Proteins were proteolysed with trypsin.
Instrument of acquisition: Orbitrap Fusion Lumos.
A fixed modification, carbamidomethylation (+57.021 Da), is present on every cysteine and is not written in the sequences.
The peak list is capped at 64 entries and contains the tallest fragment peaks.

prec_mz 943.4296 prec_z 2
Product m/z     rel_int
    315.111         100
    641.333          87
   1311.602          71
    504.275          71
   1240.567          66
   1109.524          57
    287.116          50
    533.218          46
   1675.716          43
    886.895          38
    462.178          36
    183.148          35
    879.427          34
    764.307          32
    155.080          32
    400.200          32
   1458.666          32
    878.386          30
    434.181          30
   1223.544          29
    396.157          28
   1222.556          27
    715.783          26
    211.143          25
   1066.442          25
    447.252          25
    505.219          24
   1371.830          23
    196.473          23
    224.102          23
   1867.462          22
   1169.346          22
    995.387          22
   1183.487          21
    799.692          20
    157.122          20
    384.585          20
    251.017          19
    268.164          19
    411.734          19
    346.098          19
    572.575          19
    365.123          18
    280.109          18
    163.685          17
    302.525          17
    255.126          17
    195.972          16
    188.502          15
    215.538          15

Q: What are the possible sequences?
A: LPGCFAMTETHHGSNVK (almost certain, 99%)

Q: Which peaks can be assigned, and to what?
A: 155.080 is int PG, 183.148 is a(2), 211.143 is b(2), 268.164 is b(3), 315.111 is int PGC, 365.123 is int GCF, 447.252 is y(4), 462.178 is int PGCF, 504.275 is y(5), 533.218 is int PGCFA, 641.333 is y(6), 878.386 is b(8), 886.895 is y(16)++, 1109.524 is y(10), 1222.556 is y(11)-H2O, 1223.544 is y(11)-NH3, 1240.567 is y(11), 1311.602 is y(12), 1458.666 is y(13), 1675.716 is y(15)

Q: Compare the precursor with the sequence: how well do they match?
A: Calculation gives m/z 943.4378, hence an error of -8.7 ppm.